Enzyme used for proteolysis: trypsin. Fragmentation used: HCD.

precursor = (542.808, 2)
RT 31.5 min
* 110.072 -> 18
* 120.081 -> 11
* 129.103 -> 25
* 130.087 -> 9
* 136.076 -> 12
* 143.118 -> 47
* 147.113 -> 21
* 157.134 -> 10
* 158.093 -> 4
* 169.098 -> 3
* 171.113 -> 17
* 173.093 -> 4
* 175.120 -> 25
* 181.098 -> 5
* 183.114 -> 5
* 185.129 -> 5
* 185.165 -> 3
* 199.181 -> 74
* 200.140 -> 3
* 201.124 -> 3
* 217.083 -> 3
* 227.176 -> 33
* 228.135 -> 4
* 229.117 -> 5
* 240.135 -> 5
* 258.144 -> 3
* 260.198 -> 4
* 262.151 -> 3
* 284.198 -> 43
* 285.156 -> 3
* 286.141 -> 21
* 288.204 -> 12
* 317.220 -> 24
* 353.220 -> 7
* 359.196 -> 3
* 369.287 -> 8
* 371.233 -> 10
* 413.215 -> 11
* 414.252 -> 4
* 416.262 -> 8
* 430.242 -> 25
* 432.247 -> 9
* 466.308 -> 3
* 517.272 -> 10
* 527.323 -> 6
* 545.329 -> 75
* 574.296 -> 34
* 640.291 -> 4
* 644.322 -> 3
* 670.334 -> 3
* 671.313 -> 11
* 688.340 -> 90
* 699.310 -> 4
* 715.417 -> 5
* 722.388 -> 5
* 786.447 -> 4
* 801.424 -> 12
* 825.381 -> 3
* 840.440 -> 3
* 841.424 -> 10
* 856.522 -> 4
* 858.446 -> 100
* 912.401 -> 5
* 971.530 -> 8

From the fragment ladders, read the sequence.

Precursor at m/z 542.808 and 2+, hence neutral mass 1083.601 Da.

Here is the y series, read from the C-terminus and starting from water plus a proton (19.018):
y1 175.120: +156.102 = R
y2 262.151: +87.031 = S
y4 430.242: +168.091 = a gap (could be A + P, in either order)
y5 517.272: +87.030 = S
y6 574.296: +57.024 = G
y7 688.340: +114.044 = N
y8 801.424: +113.084 = L/I
y9 858.446: +57.022 = G
y10 971.530: +113.084 = L/I
The gap from the last y ion to the whole peptide (MH+) is 113.08, which corresponds to L/I

Stepping through the b ions from the N-terminus, beginning from a proton (1.007):
b2 227.176: +226.169 = a gap consistent with L/I + L/I
b3 284.198: +57.022 = G

Result: LLGLNGS[gap 168.091]SR, incomplete where a mass is shown. Each L may be isoleucine.

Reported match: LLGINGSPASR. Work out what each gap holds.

Gap 168.091 -> PA (168.090)
Calculated mass 1083.604 Da; observed 1083.601 Da.

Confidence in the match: very strong, 99%
Fragment annotation:
175.120: y1
262.151: y2
430.242: y4
517.272: y5
574.296: y6
688.340: y7
801.424: y8
858.446: y9
971.530: y10
227.176: b2
284.198: b3
158.093: y1-NH3
413.215: y4-NH3
670.334: y7-H2O
671.313: y7-NH3
840.440: y9-H2O
841.424: y9-NH3
199.181: a2
143.118: int(LG-CO)
169.098: int(PA)
171.113: int(LG)
200.140: int(IN-CO)
228.135: int(IN)
285.156: int(GIN)